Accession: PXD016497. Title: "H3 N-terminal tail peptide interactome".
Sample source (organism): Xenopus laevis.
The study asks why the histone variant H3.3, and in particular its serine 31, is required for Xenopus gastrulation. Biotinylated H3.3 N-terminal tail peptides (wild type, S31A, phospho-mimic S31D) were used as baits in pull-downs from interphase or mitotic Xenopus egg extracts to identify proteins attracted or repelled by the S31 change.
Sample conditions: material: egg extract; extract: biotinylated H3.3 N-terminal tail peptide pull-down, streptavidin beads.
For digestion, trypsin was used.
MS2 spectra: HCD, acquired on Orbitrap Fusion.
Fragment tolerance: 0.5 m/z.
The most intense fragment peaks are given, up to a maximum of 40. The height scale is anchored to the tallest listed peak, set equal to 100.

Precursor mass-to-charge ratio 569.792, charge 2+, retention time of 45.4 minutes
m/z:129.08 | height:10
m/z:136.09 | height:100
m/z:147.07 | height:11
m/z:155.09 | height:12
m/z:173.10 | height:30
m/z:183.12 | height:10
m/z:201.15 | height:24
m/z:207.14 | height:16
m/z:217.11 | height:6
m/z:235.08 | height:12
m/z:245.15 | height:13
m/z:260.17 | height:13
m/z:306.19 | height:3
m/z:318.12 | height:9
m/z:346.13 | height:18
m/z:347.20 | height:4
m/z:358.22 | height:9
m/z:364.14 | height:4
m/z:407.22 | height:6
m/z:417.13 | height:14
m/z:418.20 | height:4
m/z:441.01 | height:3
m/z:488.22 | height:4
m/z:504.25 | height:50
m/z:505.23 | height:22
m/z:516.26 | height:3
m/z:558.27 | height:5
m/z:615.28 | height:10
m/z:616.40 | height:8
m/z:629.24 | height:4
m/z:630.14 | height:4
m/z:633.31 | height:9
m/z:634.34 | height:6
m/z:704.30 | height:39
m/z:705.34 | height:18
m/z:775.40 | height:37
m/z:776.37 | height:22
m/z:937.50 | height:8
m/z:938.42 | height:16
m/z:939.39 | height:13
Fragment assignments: y1 = 147.07, y2 = 260.17, y4 = 504.25, y5 = 633.31, y6 = 704.30, y7 = 775.40, y8 = 938.42, b2 = 201.15, b3 = 364.14, y1-H2O = 129.08, y5-H2O = 615.28, b2-H2O = 183.12, b3-H2O = 346.13, b4-H2O = 417.13, b5-H2O = 488.22, a2 = 173.10, imm Y = 136.09, b4-H2O isotope = 418.20, y4 isotope = 505.23, y6 isotope = 705.34, y7 isotope = 776.37
Rank 1: EAYAAEPFLK
Chance of being right: 0.99
Elemental formula: C54H79N11O16
Explained intensity: 77%
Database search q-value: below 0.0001
Residues whose order the peaks leave open: E1-A2, P7-F8